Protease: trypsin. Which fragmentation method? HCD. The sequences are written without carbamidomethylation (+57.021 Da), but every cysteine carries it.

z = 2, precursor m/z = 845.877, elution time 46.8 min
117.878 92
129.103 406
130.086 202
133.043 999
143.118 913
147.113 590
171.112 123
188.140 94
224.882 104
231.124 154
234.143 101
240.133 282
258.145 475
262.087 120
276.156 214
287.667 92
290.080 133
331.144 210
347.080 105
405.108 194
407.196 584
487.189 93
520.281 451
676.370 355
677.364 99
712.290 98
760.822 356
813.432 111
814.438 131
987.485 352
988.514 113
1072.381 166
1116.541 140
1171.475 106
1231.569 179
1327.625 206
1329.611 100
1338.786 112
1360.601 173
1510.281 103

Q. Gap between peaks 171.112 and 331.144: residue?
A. The spacing of 160.032 matches cysteine (C) with carbamidomethylation, whose residue mass is 160.031.

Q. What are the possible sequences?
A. GICEDESSHGVIMEK
Posterior probability: 0.99
Not ruled out: none

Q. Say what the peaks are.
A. 129.103 -> y1-18; 130.086 -> y1-17; 133.043 -> C(cam) immonium; 143.118 -> a2; 147.113 -> y1; 171.112 -> b2; 258.145 -> y2-18; 262.087 -> internal CE-28; 276.156 -> y2; 290.080 -> internal CE; 331.144 -> b3; 405.108 -> internal CED; 407.196 -> y3; 520.281 -> y4; 676.370 -> y6; 760.822 -> y13^2+; 813.432 -> y7; 987.485 -> y9; 1116.541 -> y10; 1171.475 -> b11; 1231.569 -> y11; 1360.601 -> y12

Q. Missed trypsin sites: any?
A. No, none.

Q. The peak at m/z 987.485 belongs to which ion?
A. The ion y9 gives the peak at m/z 987.485; it corresponds to the last 9 residues (SSHGVIMEK), charge 1+.

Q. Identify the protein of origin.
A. Paternally-expressed gene 3 protein (Peg3, Q3URU2), residues 179 to 193.

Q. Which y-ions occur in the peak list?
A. y1, y2, y3, y4, y6, y7, y9, y10, y11, y12 and y13.